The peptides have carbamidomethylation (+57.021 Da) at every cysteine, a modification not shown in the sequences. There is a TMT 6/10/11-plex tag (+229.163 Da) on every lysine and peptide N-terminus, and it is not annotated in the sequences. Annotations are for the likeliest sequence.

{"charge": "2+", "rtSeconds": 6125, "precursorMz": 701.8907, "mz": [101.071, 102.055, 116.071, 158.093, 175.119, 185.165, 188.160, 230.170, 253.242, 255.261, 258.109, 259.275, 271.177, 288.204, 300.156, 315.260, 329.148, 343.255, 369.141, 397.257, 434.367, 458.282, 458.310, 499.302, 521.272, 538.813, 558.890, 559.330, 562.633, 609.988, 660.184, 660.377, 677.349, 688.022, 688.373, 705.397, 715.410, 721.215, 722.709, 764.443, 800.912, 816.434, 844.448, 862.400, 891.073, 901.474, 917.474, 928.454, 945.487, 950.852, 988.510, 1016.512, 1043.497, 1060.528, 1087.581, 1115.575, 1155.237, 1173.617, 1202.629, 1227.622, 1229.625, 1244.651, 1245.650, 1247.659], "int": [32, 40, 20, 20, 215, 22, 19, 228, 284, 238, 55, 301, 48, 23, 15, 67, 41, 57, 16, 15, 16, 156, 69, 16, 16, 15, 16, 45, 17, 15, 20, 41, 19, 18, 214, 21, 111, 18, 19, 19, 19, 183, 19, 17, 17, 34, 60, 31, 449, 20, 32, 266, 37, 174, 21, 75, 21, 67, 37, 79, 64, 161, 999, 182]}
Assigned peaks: immonium Q (101.071); immonium E (102.055); y1-NH3 (158.093); y1 (175.119); whole tag (230.170); y2-NH3 (271.177); y2 (288.204); int EAV (300.156); a1 (315.260); int QEA (329.148); b1 (343.255); b2 (458.282); y4 (458.310); b3 (559.330); a4 (660.377); b4 (688.373); y6 (715.410); b5 (816.434); y7 (844.448); b6-NH3 (928.454); a7 (988.510); b7 (1016.512); y9-NH3 (1043.497); y9 (1060.528); a8 (1087.581); b8 (1115.575)
Proposed peptides:
* LDTEQEAVLR (prob. 99%)
PTMs: only the fixed ones
Monoisotopic mass: 1401.7666 Da
Bond coverage: 9 of 9
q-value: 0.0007
Observed mass: 1401.767 Da
Stretches of unproven order: none

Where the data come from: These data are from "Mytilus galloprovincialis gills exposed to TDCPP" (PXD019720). Biological source: Mytilus galloprovincialis. Conditions of this sample: run type: fraction series; material: gills; mixed conditions: control, solvent control (acetone) and TDCPP 10 µg/L at 7 and 28 days; extract: high pH reversed-phase peptide fraction; fraction: fraction 1. Protein cleavage by trypsin. The measurements were made on LTQ Orbitrap Elite.